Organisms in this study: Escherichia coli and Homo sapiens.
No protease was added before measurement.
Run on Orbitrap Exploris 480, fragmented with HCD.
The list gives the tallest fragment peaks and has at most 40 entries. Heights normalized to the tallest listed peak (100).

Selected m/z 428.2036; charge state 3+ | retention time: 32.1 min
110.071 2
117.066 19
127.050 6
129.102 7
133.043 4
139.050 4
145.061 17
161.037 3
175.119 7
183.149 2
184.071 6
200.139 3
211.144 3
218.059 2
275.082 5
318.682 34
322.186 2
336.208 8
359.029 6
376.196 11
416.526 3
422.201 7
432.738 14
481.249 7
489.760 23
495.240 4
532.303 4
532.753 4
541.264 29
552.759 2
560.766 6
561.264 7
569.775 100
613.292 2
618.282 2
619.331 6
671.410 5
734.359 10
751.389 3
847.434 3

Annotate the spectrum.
{"y1 +R": 175.119, "y2 +F": 322.186, "y5++ +SAR": 318.682, "y6 +D": 751.389, "y6++": 376.196, "y7++ +L": 432.738, "y8++ +N": 489.760, "y9++ +C": 541.264, "y10++ +G": 569.775, "y11++ +S": 613.292, "b2 +GS": 145.061, "y4-NH3": 532.303, "y5-NH3": 619.331, "y6-NH3": 734.359, "y8-NH3++": 481.249, "y9-NH3++": 532.753, "y10-H2O++": 560.766, "y10-NH3++": 561.264, "b2-H2O": 127.050, "b3-H2O": 184.071, "a2": 117.066, "precursor-H2O+++": 422.201, "int. GC-CO": 133.043, "int. GC": 161.037, "int. CN": 218.059, "int. GCN": 275.082}

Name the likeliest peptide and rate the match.
GSGCNLDSARFR 0.99

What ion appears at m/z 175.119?
m/z 175.119 represents y1, namely the last residue (R), charge 1+.

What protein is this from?
L-lactate dehydrogenase C chain (LDHC, P07864, Homo sapiens), residues 160 to 171; it is shared, with other genes numbering 3.

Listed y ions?
y1, y2, y5, y6, y7, y8, y9, y10 and y11.